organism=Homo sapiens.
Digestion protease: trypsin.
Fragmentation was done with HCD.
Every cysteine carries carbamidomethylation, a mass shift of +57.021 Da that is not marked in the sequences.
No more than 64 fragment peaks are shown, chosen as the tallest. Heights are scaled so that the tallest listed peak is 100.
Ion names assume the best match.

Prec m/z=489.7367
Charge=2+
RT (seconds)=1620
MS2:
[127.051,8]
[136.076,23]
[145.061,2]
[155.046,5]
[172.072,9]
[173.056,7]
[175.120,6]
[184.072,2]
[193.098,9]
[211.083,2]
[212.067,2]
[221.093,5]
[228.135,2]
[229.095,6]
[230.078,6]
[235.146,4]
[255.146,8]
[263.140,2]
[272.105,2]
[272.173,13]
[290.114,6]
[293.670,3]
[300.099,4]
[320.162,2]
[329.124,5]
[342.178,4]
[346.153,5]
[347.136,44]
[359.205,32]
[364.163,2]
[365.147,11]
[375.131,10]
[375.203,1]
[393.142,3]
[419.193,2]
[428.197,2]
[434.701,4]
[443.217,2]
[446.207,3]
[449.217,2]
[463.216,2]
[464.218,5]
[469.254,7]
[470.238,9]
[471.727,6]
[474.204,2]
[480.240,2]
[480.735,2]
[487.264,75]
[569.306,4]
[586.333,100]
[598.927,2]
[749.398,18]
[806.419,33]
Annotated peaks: 136.076 -> imm(Y) | 145.061 -> a2 | 155.046 -> b2-H2O | 173.056 -> b2 | 175.120 -> y1 | 193.098 -> internal GY-CO | 212.067 -> b3-H2O | 221.093 -> internal GY | 228.135 -> internal VQ | 230.078 -> b3 | 235.146 -> internal YV-CO | 255.146 -> y2-NH3 | 263.140 -> internal YV | 272.173 -> y2 | 293.670 -> y5 2+ | 320.162 -> internal GYV | 342.178 -> y3-NH3 | 359.205 -> y3 | 365.147 -> a4 | 375.131 -> b4-H2O | 375.203 -> y6 2+ | 393.142 -> b4 | 469.254 -> y4-H2O | 470.238 -> y4-NH3 | 474.204 -> b5-H2O | 480.735 -> prec-H2O 2+ | 487.264 -> y4 | 569.306 -> y5-NH3 | 586.333 -> y5 | 749.398 -> y6 | 806.419 -> y7
Peptide matches:
- GN[Deamidated]GYVQSPR (firm)
Modifications: deamidation on N2
Elemental formula: C41H63N13O15
Theoretical neutral mass: 977.4567 Da
Error: +2.2 ppm
Species: Homo sapiens
Observed mass: 977.459 Da
Stretches of unproven order: G1-N2